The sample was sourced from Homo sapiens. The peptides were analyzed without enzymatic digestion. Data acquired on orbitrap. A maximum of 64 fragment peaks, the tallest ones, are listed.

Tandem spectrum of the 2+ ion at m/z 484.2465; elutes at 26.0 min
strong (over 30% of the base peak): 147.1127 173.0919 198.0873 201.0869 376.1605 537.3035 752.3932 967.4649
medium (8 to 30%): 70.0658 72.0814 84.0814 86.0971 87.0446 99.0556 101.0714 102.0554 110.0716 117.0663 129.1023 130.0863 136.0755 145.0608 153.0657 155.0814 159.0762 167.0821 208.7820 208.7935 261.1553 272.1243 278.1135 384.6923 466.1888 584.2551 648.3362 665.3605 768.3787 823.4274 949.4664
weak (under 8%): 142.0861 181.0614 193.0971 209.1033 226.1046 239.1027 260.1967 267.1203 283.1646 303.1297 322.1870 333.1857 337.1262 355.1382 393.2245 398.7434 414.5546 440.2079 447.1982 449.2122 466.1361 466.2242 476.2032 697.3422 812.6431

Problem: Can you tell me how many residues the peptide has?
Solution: Length: 10 residues.

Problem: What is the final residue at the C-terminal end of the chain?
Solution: K, that is, lysine.

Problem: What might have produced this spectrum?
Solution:
1) GSASQGGYLK, probability 99%

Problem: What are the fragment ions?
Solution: 84.08 [imm. K-NH3]; 86.10 [imm. L/I]; 101.07 [imm. Q]; 117.07 [a2]; 129.10 [y1-H2O]; 130.09 [y1-NH3]; 136.08 [imm. Y]; 145.06 [b2]; 147.11 [y1]; 198.09 [b3-H2O]; 260.20 [y2]; 278.11 [int(GGY)]; 303.13 [b4]; 333.19 [y6²⁺]; 537.30 [y5]; 648.34 [y6-NH3]; 665.36 [y6]; 752.39 [y7]; 823.43 [y8]
Probable co-eluting peptide: AEALHAHGY (2+, m/z 484.73): 201.09 [b2]; 239.10 [y2]; 272.12 [b3]; 376.16 [y3]; 447.20 [y4]; 584.26 [y5]; 697.34 [y6]; 768.38 [y7]